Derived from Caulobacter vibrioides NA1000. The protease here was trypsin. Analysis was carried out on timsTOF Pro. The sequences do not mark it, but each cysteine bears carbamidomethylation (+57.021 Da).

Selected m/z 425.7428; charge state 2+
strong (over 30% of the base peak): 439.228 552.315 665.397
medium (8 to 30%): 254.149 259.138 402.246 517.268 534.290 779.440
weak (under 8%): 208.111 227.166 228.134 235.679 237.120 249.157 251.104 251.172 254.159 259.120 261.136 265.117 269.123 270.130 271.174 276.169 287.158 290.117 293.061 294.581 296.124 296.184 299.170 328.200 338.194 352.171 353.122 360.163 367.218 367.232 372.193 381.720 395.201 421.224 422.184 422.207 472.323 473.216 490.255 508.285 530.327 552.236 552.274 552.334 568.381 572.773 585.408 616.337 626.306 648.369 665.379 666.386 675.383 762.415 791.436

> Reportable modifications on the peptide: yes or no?
Nope.

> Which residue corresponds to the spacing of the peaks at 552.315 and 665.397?
The spacing of 113.082 matches leucine or isoleucine (L/I), whose residue mass is 113.084.

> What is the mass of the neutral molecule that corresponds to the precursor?
849.471 Da = 2 × (m/z − 1.00728).

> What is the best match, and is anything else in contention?
1. ANILYTR (confidence 99%)

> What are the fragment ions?
228.134 internal NI; 259.138 y(2)-NH3; 265.117 internal YT; 271.174 a(3); 276.169 y(2); 299.170 b(3); 421.224 y(3)-H2O; 422.207 y(3)-NH3; 439.228 y(3); 552.315 y(4); 648.369 y(5)-NH3; 665.397 y(5); 762.415 y(6)-NH3; 779.440 y(6)

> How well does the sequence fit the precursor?
A theoretical m/z of 425.7427 puts the error at +0.2 ppm.